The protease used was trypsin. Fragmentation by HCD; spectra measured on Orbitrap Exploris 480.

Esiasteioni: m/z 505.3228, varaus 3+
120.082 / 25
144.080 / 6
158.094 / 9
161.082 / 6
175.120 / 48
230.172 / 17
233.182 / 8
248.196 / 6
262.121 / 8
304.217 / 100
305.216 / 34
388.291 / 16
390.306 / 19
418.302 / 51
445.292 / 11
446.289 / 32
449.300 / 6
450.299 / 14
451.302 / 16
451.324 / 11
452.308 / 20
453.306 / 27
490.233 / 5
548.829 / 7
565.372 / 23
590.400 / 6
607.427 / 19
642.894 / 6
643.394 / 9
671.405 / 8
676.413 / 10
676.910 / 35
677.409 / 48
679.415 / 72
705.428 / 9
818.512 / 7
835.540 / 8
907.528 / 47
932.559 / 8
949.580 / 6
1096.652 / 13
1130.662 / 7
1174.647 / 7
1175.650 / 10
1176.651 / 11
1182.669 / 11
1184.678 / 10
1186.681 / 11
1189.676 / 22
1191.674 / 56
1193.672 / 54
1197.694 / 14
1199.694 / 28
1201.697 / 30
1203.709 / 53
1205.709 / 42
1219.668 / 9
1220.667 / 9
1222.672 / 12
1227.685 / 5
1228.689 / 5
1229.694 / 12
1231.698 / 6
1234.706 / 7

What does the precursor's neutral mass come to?
1512.947 Da = 3 × (m/z − 1.00728).

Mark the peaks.
175.120 y1 +R
607.427 y2 +K[TMTpro]
304.217 y2^2+
835.540 y4 +LD
949.580 y5 +N
1096.652 y6 +F
548.829 y6^2+
418.302 b1 +[TMTpro]-I
565.372 b2 +F
679.415 b3 +N
907.528 b5 +LD
158.094 y1-NH3
590.400 y2-NH3
705.428 y3-NH3
818.512 y4-NH3
932.559 y5-NH3
390.306 a1
490.233 int FNLD
120.082 immonium F
305.216 intact tag

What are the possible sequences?
[TMTpro]-IFNLDK[TMTpro]R
Confidence: 99%
Other contenders: none

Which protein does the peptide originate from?
Protocadherin gamma B2-alpha C (Q8K486), residues 290 to 296 (not unique: other genes encoding it, 1).